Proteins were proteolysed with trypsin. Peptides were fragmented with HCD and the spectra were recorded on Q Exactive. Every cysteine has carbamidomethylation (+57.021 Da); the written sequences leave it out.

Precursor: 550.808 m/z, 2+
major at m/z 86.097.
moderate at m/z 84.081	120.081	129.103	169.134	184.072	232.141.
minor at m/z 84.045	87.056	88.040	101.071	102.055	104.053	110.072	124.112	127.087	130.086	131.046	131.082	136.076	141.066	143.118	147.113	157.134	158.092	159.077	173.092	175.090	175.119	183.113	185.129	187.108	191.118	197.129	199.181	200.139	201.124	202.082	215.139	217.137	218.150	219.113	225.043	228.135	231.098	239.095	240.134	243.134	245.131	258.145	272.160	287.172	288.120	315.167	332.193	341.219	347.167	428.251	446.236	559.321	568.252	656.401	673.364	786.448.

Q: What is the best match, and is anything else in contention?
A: (+43.01)-SAIINIVDGR
How sure: probable

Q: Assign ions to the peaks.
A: 86.10 is immonium L/I, 87.06 is immonium N, 88.04 is immonium D, 131.05 is b1, 157.13 is internal AI-CO, 158.09 is y1-NH3, 175.12 is y1, 184.07 is b2-H2O, 185.13 is internal AI, 200.14 is internal IN-CO, 202.08 is b2, 228.14 is internal IN, 232.14 is y2, 287.17 is a3, 315.17 is b3, 341.22 is internal IIN, 347.17 is y3, 428.25 is b4, 446.24 is y4, 559.32 is y5, 673.36 is y6, 786.45 is y7

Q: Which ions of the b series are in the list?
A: b1, b2, b3 and b4.

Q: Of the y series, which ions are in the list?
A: y1, y2, y3, y4, y5, y6 and y7.

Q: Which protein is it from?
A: Maltodextrin-binding protein (malE, A0AAW4AYG6), residues 368 to 377.

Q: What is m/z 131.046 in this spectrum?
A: The peak at m/z 131.046 belongs to b1, i.e. the first residue (S), charge 1+.